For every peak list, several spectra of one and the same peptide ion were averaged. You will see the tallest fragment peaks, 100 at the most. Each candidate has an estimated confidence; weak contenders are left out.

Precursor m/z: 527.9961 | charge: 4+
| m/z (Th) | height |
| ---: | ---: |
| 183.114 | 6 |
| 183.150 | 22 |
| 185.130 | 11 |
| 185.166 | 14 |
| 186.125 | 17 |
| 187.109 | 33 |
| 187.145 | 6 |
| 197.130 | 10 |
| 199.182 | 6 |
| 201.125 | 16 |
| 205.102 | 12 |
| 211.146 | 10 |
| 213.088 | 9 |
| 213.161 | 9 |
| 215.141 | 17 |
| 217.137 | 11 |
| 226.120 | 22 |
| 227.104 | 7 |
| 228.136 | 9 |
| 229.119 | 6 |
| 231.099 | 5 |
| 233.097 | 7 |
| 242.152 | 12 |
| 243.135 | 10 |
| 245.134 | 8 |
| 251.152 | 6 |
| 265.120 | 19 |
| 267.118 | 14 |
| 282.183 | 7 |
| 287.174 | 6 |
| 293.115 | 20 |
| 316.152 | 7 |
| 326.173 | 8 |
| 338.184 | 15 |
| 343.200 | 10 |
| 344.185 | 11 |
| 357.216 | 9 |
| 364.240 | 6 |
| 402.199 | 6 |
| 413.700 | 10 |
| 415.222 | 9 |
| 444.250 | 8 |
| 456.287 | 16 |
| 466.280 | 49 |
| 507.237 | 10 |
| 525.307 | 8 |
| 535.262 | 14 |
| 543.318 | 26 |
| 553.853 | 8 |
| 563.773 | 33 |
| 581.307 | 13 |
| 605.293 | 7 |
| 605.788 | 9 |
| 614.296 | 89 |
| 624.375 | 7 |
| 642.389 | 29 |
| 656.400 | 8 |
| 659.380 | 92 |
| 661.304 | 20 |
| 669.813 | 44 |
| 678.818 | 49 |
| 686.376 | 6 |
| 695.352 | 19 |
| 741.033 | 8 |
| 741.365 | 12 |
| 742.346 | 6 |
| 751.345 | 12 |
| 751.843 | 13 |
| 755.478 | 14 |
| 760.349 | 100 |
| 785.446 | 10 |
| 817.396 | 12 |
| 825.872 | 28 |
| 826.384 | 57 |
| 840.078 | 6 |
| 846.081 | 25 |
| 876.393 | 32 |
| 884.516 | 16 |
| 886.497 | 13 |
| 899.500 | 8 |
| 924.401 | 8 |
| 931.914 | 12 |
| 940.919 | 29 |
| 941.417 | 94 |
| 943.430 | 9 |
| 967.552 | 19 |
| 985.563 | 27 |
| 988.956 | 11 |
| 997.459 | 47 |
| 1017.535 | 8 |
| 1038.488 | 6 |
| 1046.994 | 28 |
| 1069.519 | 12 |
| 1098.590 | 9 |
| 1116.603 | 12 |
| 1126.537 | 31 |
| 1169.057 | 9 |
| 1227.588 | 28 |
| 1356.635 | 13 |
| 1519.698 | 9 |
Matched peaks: 338.184 (y2 +YR), 466.280 (y3 +K), 581.307 (y4 +D), 695.352 (y5 +N), 413.700 (y6++ +M), 941.417 (y7 +D), 1069.519 (y8 +K), 535.262 (y8++), 1126.537 (y9 +G), 563.773 (y9++), 1227.588 (y10 +T), 614.296 (y10++), 1356.635 (y11 +E), 678.818 (y11++), 1519.698 (y12 +Y), 760.349 (y12++), 507.237 (y12+++), 213.161 (b2 +VI), 924.401 (y7-NH3), 605.293 (y10-H2O++), 605.788 (y10-NH3++), 669.813 (y11-H2O++), 751.345 (y12-H2O++), 751.843 (y12-NH3++), 185.166 (a2), 186.125 (internal-GK), 213.088 (internal-ET-H2O), 215.141 (internal-IE-CO), 231.099 (internal-ET), 243.135 (internal-IE), 265.120 (internal-YE-CO), 287.174 (internal-TGK), 293.115 (internal-YE), 326.173 (internal-IET-H2O), 344.185 (internal-IET), 402.199 (internal-TGKD)
Candidates:
1. VIETM[+15.9949]YETGKDMNDKYR, probability 0.99
PTMs: oxidation on M5
Elemental formula: C89H141N23O32S2
Intensity explained: 46%
Source protein: L-serine dehydratase TdcG (tdcG, P42630)
Residues the ladder does not order: V1-I2, E3-M5, Y16-R17

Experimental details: The material is from Escherichia coli. Fragmentation technique: HCD.